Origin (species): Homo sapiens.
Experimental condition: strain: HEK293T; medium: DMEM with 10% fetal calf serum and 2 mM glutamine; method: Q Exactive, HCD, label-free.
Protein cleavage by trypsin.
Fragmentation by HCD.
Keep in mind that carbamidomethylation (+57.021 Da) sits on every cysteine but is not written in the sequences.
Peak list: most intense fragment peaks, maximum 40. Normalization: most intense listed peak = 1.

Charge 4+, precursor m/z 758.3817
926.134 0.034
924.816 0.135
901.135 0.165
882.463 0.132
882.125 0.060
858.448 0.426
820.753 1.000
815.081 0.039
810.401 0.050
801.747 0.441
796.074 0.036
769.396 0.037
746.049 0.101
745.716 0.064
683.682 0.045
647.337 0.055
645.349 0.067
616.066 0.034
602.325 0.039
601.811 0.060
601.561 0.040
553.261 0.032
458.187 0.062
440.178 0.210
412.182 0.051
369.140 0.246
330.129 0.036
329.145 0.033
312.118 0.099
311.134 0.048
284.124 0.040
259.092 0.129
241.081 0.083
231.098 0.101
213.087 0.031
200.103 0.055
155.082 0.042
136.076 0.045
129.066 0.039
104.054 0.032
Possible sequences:
  EEAGALGPAWDESQLRSYSFPTRPIPR, probability 90%
Modifications: none
Molecular formula: C135H204N38O42
Monoisotopic mass: 3029.4995 Da
Error: -0.6 ppm
Explained intensity: 88%
Bonds covered: 11 of 26
Organism: Homo sapiens
Neutral mass: 3029.498 Da
What each peak is:
- internal-AG, 129.066
- imm Y, 136.076
- internal-GP, 155.082
- internal-AGA, 200.103
- a2, 231.098
- b2-H2O, 241.081
- b2, 259.092
- b3-H2O, 312.118
- internal-EAGA, 329.145
- b3, 330.129
- b4-H2O, 369.140
- b5-H2O, 440.178
- b5, 458.187
- b6-H2O, 553.261
- y15+++, 602.325
- y16+++, 645.349
- y17+++, 683.682
- y18+++, 745.716
- y18+++ isotope, 746.049
- y19+++, 769.396
- y20+++, 801.747
- y21+++, 820.753
- y22+++, 858.448
- y23+++, 882.125
- y23+++ isotope, 882.463
- y24+++, 901.135
- y25+++, 924.816